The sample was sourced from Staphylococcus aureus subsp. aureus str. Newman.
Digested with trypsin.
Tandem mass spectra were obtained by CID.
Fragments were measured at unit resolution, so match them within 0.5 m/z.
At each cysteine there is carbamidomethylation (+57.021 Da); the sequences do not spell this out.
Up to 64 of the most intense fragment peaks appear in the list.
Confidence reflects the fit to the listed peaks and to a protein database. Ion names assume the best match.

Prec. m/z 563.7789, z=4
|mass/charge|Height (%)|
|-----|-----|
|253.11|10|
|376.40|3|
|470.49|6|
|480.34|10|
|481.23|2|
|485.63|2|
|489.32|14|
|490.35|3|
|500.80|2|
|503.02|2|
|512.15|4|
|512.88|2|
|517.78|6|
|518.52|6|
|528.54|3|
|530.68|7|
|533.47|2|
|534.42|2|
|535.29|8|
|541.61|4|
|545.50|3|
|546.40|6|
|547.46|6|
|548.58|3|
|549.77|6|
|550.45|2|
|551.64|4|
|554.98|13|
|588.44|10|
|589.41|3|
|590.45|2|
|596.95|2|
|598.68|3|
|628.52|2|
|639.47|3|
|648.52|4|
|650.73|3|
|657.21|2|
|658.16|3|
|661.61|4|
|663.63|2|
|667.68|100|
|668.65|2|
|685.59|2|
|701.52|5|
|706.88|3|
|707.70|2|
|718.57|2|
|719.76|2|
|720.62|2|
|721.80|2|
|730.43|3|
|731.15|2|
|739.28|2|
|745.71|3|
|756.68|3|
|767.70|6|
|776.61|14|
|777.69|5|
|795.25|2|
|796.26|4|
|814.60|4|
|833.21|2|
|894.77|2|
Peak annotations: y4 at 489.32, y5 at 588.44, y6 at 701.52, y9^2 at 535.29, y12^3 at 480.34, y17^3 at 667.68, b2 at 253.11, b13^2 at 776.61, y4 iso1 at 490.35, y5 iso1 at 589.41
First choice: DHPDYADLEKETHLVISNR
Match probability: 0.99
Molecular formula: C97H150N28O34
Theoretical neutral mass: 2251.0869 Da
Mass error: -0.2 ppm
Explained intensity: 50%
Cleavages seen: 6 of 18